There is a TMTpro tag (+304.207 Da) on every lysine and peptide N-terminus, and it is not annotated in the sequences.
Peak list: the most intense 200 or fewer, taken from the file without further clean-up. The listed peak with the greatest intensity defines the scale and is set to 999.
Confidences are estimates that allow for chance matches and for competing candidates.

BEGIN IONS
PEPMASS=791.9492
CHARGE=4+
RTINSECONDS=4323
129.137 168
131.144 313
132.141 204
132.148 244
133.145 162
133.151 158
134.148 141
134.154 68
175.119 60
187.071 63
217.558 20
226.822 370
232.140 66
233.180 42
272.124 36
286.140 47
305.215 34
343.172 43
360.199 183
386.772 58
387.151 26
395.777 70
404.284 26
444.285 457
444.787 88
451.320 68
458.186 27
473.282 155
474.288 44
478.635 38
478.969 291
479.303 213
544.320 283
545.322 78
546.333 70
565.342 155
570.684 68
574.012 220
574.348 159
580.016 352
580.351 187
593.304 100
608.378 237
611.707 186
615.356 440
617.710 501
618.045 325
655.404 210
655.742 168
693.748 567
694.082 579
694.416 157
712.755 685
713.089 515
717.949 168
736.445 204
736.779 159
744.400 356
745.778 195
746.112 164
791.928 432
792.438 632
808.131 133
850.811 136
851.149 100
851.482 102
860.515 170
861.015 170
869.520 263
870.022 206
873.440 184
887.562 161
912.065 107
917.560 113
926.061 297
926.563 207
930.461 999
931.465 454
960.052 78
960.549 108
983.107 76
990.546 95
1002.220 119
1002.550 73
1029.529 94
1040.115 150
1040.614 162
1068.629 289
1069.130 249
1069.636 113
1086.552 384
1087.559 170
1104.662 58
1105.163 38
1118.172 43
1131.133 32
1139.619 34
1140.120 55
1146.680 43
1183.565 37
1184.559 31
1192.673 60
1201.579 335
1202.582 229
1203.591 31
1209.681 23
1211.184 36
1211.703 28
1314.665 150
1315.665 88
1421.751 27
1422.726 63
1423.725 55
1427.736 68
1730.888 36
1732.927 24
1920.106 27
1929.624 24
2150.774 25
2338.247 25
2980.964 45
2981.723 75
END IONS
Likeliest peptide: RVVIN(+0.98)KDTTTIIDGVGEEAAIQGR
Confidence: secure
Modifications: deamidation on N5; Precursor error: -0.7 ppm; Matched intensity: 77%; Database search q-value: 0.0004; Neutral mass: 3163.768 Da
What each peak is: 129.137 is reporter | 131.144 is reporter | 132.141 is reporter | 132.148 is reporter | 133.145 is reporter | 133.151 is reporter | 134.148 is reporter | 134.154 is reporter | 175.119 is y1 | 187.071 is internal GE | 232.140 is y2 | 272.124 is internal DGV | 286.140 is internal IDG | 305.215 is whole tag | 343.172 is y3-NH3 | 360.199 is y3 | 386.772 is b4++ | 387.151 is internal GEEA | 444.285 is b5++ | 444.787 is b5++ isotope | 473.282 is y4 | 474.288 is y4 isotope | 478.969 is b7+++ | 479.303 is b7+++ isotope | 544.320 is y5 | 545.322 is y5 isotope | 546.333 is b9+++ | 580.016 is b10+++ | 580.351 is b10+++ isotope | 615.356 is y6 | 617.710 is b11+++ | 618.045 is b11+++ isotope | 655.404 is b12+++ | 655.742 is b12+++ isotope | 693.748 is b13+++ | 694.082 is b13+++ isotope | 694.416 is b13+++ 2nd isotope | 712.755 is b14+++ | 713.089 is b14+++ isotope | 717.949 is b7++ | 744.400 is y7 | 745.778 is b15+++ | 746.112 is b15+++ isotope | 850.811 is b18+++ | 851.149 is b18+++ isotope | 851.482 is b18+++ 2nd isotope | 860.515 is b10-H2O++ | 861.015 is b10-H2O++ isotope | 869.520 is b10++ | 870.022 is b10++ isotope | 873.440 is y8 | 887.562 is b5 | 926.061 is b11++ | 926.563 is b11++ isotope | 930.461 is y9 | 931.465 is y9 isotope | 1029.529 is y10 | 1040.115 is b13++ | 1040.614 is b13++ isotope | 1068.629 is b14++ | 1069.130 is b14++ isotope | 1069.636 is b14++ 2nd isotope | 1086.552 is y11 | 1087.559 is y11 isotope | 1118.172 is b15++ | 1139.619 is y19++ | 1140.120 is y19++ isotope | 1146.680 is b16++ | 1183.565 is y12-H2O | 1184.559 is y12-H2O isotope | 1201.579 is y12 | 1202.582 is y12 isotope | 1203.591 is y12 2nd isotope | 1211.184 is b17++ | 1314.665 is y13 | 1315.665 is y13 isotope | 1427.736 is y14 | 1730.888 is y17

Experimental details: Cleaved with trypsin. The instrument in this experiment was Orbitrap Fusion Lumos.